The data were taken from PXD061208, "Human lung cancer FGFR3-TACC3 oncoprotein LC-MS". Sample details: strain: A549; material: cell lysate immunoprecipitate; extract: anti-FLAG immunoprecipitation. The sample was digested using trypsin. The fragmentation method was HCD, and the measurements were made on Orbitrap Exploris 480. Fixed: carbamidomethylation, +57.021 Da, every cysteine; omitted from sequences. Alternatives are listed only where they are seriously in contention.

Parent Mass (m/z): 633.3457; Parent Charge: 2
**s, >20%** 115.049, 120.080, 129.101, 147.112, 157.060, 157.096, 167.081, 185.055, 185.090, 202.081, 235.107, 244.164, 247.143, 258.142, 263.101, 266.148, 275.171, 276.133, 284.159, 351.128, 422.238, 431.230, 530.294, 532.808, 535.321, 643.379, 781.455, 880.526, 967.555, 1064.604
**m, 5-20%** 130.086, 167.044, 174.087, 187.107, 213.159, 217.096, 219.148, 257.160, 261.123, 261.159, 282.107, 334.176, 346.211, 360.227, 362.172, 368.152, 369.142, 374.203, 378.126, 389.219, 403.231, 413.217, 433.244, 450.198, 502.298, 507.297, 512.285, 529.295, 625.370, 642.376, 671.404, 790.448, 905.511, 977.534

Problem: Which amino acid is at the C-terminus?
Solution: Residue: lysine (K).

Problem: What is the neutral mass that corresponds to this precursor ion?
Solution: Multiplying (m/z − 1.00728) by 2 gives a neutral mass of 1264.677 Da.

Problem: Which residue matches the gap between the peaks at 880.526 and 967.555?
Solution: Observed 87.029, residue mass 87.032, matched to serine (S).

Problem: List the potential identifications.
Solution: SNPSVFVIFQK
How sure: secure, 99%

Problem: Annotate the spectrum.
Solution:
immonium F: 120.080
y1-18: 129.101
y1-17: 130.086
y1: 147.112
internal-PS-28: 157.096
internal-PS-18: 167.081
a2: 174.087
b2-17: 185.055
internal-PS: 185.090
internal-SV: 187.107
b2: 202.081
internal-VI: 213.159
internal-VF-28: 219.148
internal-VF: 247.143
y2-18: 257.160
y2-17: 258.142
internal-IF: 261.159
internal-PSV-18: 266.148
y2: 275.171
internal-FQ: 276.133
b3-17: 282.107
internal-PSV: 284.159
internal-SVF: 334.176
internal-VFV: 346.211
internal-FVI: 360.227
b4-18: 368.152
b4-17: 369.142
internal-IFQ: 389.219
y3: 422.238
internal-PSVF: 431.230
internal-SVFV: 433.244
internal-FVIF: 507.297
internal-PSVFV: 530.294
y9^2+: 532.808
y4: 535.321
internal-PSVFVI: 643.379
y6: 781.455
y7: 880.526
y8: 967.555
y9: 1064.604

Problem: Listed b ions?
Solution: b2.

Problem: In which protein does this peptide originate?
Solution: Zinc finger CCCH-type antiviral protein 1 (ZC3HAV1, Q7Z2W4), residues 872 to 882.

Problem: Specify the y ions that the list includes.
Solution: y1, y2, y3, y4, y6, y7, y8 and y9.